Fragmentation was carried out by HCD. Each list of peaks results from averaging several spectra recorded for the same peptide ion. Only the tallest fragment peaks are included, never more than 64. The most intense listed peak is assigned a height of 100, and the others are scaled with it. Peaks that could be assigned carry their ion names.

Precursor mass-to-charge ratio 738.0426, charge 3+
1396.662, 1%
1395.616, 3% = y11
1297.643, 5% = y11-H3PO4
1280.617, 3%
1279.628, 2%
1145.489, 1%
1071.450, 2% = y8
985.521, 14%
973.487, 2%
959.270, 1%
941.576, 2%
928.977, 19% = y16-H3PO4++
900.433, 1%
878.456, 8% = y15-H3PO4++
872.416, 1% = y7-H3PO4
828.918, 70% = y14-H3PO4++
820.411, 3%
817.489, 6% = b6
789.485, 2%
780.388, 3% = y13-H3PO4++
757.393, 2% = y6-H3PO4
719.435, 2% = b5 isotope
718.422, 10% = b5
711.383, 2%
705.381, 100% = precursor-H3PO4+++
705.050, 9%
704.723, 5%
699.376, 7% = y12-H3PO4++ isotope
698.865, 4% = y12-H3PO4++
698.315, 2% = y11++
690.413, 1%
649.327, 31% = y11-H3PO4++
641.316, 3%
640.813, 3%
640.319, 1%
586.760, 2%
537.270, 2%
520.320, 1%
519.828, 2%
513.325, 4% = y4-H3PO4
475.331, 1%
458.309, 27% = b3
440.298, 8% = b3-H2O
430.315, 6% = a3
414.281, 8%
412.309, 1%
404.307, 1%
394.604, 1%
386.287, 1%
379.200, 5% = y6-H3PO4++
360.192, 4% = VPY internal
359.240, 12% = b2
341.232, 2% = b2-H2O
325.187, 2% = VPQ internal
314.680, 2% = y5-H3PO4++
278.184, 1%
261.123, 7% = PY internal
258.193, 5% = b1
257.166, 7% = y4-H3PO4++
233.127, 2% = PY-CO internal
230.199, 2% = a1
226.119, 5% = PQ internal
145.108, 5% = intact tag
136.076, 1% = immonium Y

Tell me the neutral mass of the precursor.
A neutral mass of 2211.106 Da follows from (m/z − 1.00728) × 3.

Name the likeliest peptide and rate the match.
(itraq4)-LTVPYVPQVTDEDRLS(ph)R, probability 99%

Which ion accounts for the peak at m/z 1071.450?
m/z 1071.450 is identified as y8, representing the last 8 residues (TDEDRLSR), charge 1+.

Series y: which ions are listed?
y8 and y11.

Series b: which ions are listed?
b1, b2, b3, b5 and b6.

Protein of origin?
Protein EFR3 homolog A (Efr3a, Q8BG67), residues 677 to 693.